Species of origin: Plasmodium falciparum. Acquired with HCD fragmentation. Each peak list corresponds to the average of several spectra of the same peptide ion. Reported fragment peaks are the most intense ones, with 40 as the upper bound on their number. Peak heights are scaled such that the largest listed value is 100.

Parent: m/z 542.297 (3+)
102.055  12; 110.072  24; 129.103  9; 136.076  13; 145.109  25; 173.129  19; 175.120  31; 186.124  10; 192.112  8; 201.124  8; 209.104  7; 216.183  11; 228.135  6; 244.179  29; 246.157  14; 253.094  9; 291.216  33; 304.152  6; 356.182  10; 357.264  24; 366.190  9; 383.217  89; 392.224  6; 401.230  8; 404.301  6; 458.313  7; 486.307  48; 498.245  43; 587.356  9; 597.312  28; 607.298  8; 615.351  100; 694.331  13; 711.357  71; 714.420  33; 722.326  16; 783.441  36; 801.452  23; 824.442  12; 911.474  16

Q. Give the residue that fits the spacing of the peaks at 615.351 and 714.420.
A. A residue mass of 99.068, that of valine (V), matches the observed gap of 99.069.

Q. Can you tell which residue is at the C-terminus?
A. R, that is, arginine.

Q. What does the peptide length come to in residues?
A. The peptide has 13 residues.

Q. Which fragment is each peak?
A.
- 615.35: b(4)
- 383.22: y(3)
- 711.36: y(6)
- 486.31: b(3)
- 498.25: y(4)
- 783.44: b(6)-18
- 714.42: b(5)
- 175.12: y(1)
- 244.18: b(1)
- 597.31: y(5)
- 145.11: tag ion
- 110.07: immonium H
- 357.26: b(2)
- 801.45: b(6)
- 173.13: int SI-28
- 911.47: y(8)
- 246.16: y(2)
- 694.33: y(6)-17
- 824.44: y(7)
- 102.06: immonium E
- 216.18: a(1)
- 356.18: y(6)^2
- 587.36: a(4)
- 366.19: y(3)-17
- 253.09: int DH
- 192.11: y(3)^2
- 201.12: int SI
- 458.31: a(3)
- 209.10: int HA
- 228.14: int IN

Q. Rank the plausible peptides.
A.
  [iTRAQ4plex]-VIEEVSINVDHAR 99%

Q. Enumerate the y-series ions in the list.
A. y1, y2, y3, y4, y5, y6, y7 and y8.

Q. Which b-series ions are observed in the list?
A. b1, b2, b3, b4, b5 and b6.

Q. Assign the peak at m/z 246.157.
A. m/z 246.157, ion y(2), the last 2 residues (AR), charge 1+.